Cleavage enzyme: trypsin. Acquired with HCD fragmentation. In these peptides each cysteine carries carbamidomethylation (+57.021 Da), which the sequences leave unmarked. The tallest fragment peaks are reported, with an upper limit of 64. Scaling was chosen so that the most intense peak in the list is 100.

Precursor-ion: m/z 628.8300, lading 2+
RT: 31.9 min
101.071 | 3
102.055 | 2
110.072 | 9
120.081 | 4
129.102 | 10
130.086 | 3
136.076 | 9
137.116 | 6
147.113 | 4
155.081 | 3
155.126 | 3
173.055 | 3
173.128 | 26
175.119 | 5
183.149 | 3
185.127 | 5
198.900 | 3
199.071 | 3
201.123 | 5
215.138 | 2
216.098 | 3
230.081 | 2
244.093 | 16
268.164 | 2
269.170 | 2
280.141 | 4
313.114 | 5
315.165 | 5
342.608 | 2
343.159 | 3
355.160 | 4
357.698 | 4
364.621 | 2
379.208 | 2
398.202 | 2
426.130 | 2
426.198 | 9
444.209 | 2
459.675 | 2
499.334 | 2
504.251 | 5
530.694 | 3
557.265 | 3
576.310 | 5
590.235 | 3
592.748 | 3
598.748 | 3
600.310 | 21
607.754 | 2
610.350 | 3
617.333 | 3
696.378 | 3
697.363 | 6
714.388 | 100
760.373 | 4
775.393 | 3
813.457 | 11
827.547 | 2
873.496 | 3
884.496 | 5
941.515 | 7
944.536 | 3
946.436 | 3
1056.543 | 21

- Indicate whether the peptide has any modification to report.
  Yes, as follows: deamidation on N3.

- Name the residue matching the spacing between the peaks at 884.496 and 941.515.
  The step is 57.019; glycine (G) has residue mass 57.021 and matches it.

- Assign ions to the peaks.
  {"y1 +R": 175.12, "y5": 504.25, "y6 +L": 617.33, "y7 +P": 714.39, "y7(2+)": 357.70, "y8 +V": 813.46, "y9 +A": 884.50, "y10 +G": 941.52, "y11 +N[Deamidated]": 1056.54, "b2 +SL": 201.12, "b5 +N[Deamidated]GA": 444.21, "y6-NH3": 600.31, "y7-H2O": 696.38, "y7-NH3": 697.36, "y12-H2O(2+)": 576.31, "b4-H2O": 355.16, "b5-H2O": 426.20, "a2": 173.13, "internal N[Deamidated]G": 173.06, "internal N[Deamidated]GA": 244.09, "internal AVP": 268.16, "internal N[Deamidated]GAV": 343.16}

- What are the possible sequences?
  SLN[Deamidated]GAVPLGSNAR (99%)

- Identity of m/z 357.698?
  m/z 357.698: y7(2+), the last 7 residues (PLGSNAR), charge 2+.